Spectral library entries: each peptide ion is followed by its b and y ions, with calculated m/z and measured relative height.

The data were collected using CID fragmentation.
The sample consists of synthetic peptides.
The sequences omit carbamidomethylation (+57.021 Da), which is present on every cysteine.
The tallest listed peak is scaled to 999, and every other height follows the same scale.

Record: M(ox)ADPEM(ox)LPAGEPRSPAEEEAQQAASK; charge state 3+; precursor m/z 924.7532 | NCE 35
334.107 50 b3
560.202 20 b5
632.336 10 y6
703.373 20 y7
707.237 40 b6
757.834 30 b14²⁺
799.892 400 y15²⁺
820.322 180 b7
832.416 30 y8
841.879 20 b16²⁺
864.413 40 y16²⁺
892.924 170 y17²⁺
906.401 40 b17²⁺
961.458 20 y9
976.969 979 y19²⁺
988.411 20 b9
1033.511 170 y20²⁺
1035.443 10 b19²⁺
1045.433 10 b10
1070.962 10 b20²⁺
1090.501 10 y10
1107.029 140 y21²⁺
1161.538 10 y11
1171.550 30 y22²⁺
1174.475 70 b11
1199.020 20 b22²⁺
1220.076 999 y23²⁺
1234.539 20 b23²⁺
1258.591 20 y12
1270.057 30 b24²⁺
1277.590 200 y24²⁺
1313.109 10 y25²⁺
1313.573 30 b25²⁺

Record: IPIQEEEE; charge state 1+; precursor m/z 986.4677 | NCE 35
452.287 130 b4
535.188 20 y4
581.329 240 b5
663.247 160 y5
710.372 500 b6
776.331 30 y6
839.415 999 b7
873.384 340 y7

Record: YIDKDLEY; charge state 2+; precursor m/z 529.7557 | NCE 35
182.081 400 y1
260.642 170 b4²⁺
277.155 290 b2
311.124 90 y2
392.182 60 b3
424.208 30 y3
439.219 390 b7²⁺
448.224 10 y7²⁺
520.277 539 b4
635.304 40 b5
667.330 60 y5
748.388 140 b6
782.357 959 y6
877.430 999 b7
895.441 10 y7

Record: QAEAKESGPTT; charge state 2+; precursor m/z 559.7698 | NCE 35
200.103 150 b2
221.113 30 y2
318.166 220 y3
329.146 170 b3
360.182 20 y7²⁺
375.187 480 y4
395.701 30 y8²⁺
400.183 140 b4
401.190 30 b8²⁺
449.717 60 b9²⁺
460.222 240 y9²⁺
462.219 300 y5
495.741 160 y10²⁺
500.241 999 b10²⁺
528.278 450 b5
591.262 260 y6
657.320 60 b6
719.357 739 y7
744.352 180 b7
790.394 699 y8
801.374 120 b8
898.427 20 b9
919.437 649 y9
990.474 70 y10
999.474 20 b10

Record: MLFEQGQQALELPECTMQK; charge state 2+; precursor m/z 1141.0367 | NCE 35
649.301 10 b5
667.290 40 y5
796.333 10 y6
834.381 30 b7
880.919 30 y15²⁺
893.386 999 y7
945.440 30 y16²⁺
962.440 60 b8
1006.470 440 y8
1018.974 40 y17²⁺
1033.477 90 b9
1075.516 20 y18²⁺
1146.561 30 b10
1248.596 150 y10
1275.604 260 b11
1319.633 120 y11
1388.688 480 b12
1447.692 60 y12
1575.750 20 y13
1614.783 30 b14
1632.772 60 y14
1760.831 20 y15
1774.814 20 b15

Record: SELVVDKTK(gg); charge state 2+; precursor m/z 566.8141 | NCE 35
217.082 200 b2
261.156 90 y1
303.166 20 y4²⁺
330.166 420 b3
362.203 80 y2
402.235 30 y6²⁺
429.234 370 b4
458.777 170 y7²⁺
490.298 130 y3
523.298 10 y8²⁺
528.303 190 b5
605.325 480 y4
643.330 50 b6
704.394 999 y5
771.425 30 b7
803.462 330 y6
872.472 120 b8
916.546 120 y7